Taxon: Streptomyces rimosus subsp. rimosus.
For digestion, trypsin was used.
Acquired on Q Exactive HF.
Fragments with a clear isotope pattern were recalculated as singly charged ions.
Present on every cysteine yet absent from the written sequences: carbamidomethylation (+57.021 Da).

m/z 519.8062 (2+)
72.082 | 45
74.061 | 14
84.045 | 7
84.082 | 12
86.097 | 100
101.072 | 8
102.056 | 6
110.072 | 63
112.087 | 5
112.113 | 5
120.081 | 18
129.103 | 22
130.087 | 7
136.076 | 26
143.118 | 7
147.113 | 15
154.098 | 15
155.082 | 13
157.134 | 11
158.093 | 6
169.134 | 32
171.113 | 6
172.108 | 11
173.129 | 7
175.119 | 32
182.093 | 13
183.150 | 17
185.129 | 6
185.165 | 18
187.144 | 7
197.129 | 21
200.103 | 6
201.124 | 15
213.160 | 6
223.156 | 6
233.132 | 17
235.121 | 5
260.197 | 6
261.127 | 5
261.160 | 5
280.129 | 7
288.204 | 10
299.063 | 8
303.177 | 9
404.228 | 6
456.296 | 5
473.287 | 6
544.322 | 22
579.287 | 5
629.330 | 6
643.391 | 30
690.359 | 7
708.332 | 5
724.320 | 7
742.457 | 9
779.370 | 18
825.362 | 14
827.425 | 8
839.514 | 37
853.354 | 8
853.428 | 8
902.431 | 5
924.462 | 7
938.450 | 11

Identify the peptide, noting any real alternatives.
{"QAPVVAANLR": "confident, 99%"}

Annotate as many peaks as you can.
86.097 immonium L/I; 72.082 immonium V; 839.514 y8; 175.119 y1; 643.391 y6; 544.322 y5; 182.093 b2-H2O; 172.108 a2; 288.204 y2; 742.457 y7; 101.072 a1; 84.045 immonium Q-NH3; 280.129 b3-NH3; 200.103 b2; 158.093 y1-NH3; 473.287 y4; 112.087 immonium R-NH3

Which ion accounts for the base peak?
m/z 86.097, ion immonium L/I, the immonium ion of leucine or isoleucine.

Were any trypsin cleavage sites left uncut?
No site was missed.